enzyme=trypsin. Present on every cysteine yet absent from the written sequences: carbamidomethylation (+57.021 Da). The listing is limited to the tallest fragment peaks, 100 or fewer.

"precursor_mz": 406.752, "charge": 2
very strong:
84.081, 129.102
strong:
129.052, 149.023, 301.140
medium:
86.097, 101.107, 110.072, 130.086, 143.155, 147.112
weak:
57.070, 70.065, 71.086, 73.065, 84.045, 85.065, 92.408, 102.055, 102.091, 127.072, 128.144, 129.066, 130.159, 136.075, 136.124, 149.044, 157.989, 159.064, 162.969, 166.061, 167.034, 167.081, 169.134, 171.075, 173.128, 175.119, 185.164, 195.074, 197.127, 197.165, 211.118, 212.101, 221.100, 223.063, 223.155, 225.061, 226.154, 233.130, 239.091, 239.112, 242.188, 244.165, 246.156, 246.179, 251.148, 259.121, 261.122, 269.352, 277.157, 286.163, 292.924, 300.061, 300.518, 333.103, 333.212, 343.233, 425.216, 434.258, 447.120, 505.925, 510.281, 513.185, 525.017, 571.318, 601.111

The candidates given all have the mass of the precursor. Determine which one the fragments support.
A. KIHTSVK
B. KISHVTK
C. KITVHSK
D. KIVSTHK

A fits best. Looking at matched b and y ions, we get 7 for A, 4 for B, 5 for C and 4 for D.

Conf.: 99%
Interpreted peaks:
- imm. K-17, 84.08
- imm. L/I, 86.10
- a(1), 101.11
- imm. H, 110.07
- y(1)-18, 129.10
- y(1)-17, 130.09
- y(1), 147.11
- b(2), 242.19
- y(2), 246.18
- y(5)-18^2+, 277.16
- y(5)^2+, 286.16
- y(3), 333.21
- int. HTSV, 425.22
- y(4), 434.26
- y(5), 571.32